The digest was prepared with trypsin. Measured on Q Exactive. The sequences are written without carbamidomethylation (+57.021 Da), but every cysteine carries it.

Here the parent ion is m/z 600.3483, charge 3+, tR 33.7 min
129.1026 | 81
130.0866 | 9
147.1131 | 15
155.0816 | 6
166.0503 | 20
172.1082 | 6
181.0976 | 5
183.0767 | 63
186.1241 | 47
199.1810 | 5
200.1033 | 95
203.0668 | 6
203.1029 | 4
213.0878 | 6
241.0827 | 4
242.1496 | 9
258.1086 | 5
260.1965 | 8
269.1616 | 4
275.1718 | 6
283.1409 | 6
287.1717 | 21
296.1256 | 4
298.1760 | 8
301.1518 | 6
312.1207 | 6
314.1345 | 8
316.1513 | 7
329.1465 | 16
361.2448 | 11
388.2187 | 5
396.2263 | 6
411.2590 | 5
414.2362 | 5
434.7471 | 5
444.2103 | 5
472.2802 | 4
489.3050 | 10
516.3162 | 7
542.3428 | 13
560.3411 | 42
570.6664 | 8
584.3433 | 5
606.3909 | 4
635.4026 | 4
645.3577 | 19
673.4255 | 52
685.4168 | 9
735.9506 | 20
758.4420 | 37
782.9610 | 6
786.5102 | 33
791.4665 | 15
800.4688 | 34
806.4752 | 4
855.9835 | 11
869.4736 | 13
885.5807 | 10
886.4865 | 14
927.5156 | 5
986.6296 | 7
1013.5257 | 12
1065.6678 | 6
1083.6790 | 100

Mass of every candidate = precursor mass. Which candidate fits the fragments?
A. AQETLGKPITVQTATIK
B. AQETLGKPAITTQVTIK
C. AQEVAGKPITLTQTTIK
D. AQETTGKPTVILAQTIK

D
Matched b and y fragment ions: 8 for A, 8 for B, 7 for C and 17 for D.

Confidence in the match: firm, 99%
Peaks accounted for: 129.1026 y1-18 | 130.0866 y1-17 | 147.1131 y1 | 172.1082 a2 | 183.0767 b2-17 | 186.1241 internal GK | 200.1033 b2 | 203.1029 internal TT | 258.1086 internal QE | 260.1965 y2 | 269.1616 internal TGK-18 | 287.1717 internal TGK | 298.1760 internal PTV | 301.1518 a3 | 312.1207 b3-17 | 329.1465 b3 | 361.2448 y3 | 388.2187 internal TTGK | 411.2590 internal PTVI | 414.2362 internal LAQT | 472.2802 y4-17 | 489.3050 y4 | 542.3428 y10^2+ | 560.3411 y5 | 606.3909 y11^2+ | 673.4255 y6 | 735.9506 y14^2+ | 786.5102 y7 | 791.4665 y15-18^2+ | 800.4688 y15^2+ | 855.9835 y16-17^2+ | 885.5807 y8 | 986.6296 y9 | 1013.5257 b10 | 1065.6678 y10-18 | 1083.6790 y10
Apparently also in the isolation window: SDLQLELQGAK (2+), giving 203.0668 b2 | 275.1718 y3 | 316.1513 b3 | 444.2103 b4 | 516.3162 y5 | 645.3577 y6 | 758.4420 y7